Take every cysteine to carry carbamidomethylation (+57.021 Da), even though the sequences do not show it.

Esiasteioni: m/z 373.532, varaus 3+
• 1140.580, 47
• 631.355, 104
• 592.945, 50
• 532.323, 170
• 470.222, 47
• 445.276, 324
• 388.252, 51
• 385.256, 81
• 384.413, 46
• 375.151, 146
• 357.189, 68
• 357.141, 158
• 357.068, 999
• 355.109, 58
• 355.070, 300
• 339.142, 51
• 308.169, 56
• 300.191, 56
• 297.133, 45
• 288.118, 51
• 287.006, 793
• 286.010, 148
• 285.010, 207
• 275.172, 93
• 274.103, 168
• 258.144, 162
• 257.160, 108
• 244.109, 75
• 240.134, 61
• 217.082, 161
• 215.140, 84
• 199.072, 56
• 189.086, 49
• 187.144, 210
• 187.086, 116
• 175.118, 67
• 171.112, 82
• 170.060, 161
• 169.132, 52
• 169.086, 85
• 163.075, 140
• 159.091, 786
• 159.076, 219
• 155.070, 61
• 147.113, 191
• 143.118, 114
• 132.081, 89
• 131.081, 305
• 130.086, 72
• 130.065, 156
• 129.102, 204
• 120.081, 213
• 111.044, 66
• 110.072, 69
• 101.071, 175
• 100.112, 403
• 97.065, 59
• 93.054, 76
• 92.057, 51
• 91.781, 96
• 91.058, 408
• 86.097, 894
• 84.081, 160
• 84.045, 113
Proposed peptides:
- SADTLWGIQK [99%]
Mods: none
Elemental formula: C50H79N13O16
Theoretical neutral mass: 1117.5768 Da
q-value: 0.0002
From protein: L-lactate dehydrogenase A chain (Ldha, P06151)
Taxon: Mus musculus
Observed mass: 1117.574 Da
Stretches of unproven order: S1-A2
Assigned peaks:
ion	m/z
imm(Q-NH3)	84.045
imm(K-NH3)	84.081
imm(L/I)	86.097
imm(Q)	101.071
y1-H2O	129.102
y1-NH3	130.086
a2	131.081
y1	147.113
b2	159.076
imm(W)	159.091
y2-H2O	257.160
y2-NH3	258.144
b3	274.103
y2	275.172
int. ADT	288.118
b4-H2O	357.141
int. LWG	357.189
b4	375.151
y3	388.252
y4	445.276
b5-H2O	470.222
y5	631.355

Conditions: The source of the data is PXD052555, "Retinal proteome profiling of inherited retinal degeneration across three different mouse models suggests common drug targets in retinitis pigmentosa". Sample from Mus musculus. Retinal proteomes of inherited retinal degeneration mouse models were compared with age- and sex-matched wild-type mice to find shared disease pathways and possible drug targets in retinitis pigmentosa. This set holds the rd10 cohort reared in darkness to postnatal day 28, then moved to cyclic light and sampled at postnatal day 38, with 6 rd10 and 6 wild-type retinas analysed by data-dependent acquisition. Sample details: material: retina; genotype: wild type; health: healthy; time: postnatal day 38; setting: dark rearing to postnatal day 28, then cyclic light rearing for 9 days; sex: female. Proteolysis was carried out with trypsin. MS instrument: Q Exactive | fragmentation: HCD.